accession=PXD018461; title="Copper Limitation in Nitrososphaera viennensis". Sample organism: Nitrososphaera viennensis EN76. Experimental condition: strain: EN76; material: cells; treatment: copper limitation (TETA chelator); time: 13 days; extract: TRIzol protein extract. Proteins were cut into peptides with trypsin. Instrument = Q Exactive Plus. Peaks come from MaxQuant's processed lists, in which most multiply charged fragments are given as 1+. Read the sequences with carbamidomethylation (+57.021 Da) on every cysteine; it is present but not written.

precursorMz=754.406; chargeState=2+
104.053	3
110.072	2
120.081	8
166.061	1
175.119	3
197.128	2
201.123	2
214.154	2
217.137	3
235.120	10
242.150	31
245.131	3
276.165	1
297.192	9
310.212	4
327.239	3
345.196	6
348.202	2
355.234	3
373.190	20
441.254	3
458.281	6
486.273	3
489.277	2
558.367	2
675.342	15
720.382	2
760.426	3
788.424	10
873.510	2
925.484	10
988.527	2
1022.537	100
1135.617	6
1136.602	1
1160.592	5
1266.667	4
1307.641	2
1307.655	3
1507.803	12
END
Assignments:
- y1, 175.119
- y2, 276.165
- y4, 489.277
- y6, 675.342
- y7, 788.424
- y8, 925.484
- y9, 1022.537
- y10, 1135.617
- y11, 1266.667
- b3, 242.150
- b4, 373.190
- b5, 486.273
- b7, 720.382
- a3, 214.154
- a4, 345.196
- a5, 458.281
- parent, 1507.803
- internal VT, 201.123
- internal IM-CO, 217.137
- internal PH, 235.120
- internal IM, 245.131
- internal LPH, 348.202
- immonium M, 104.053
- immonium H, 110.072
Putative peptide: AGIMLPHLGENVTR
Probability correct: 0.99
Alternative assignments: none close
PTMs: none | Matched intensity: 83% | Backbone bonds with an ion: 9 of 13 | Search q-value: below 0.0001 | Source protein: Luciferase-like monooxygenase family protein (NVIE_023720, A0A060HU45) | Position in protein: 3-16 | Stretches of unproven order: A1-I3, G9-E10, N11-V12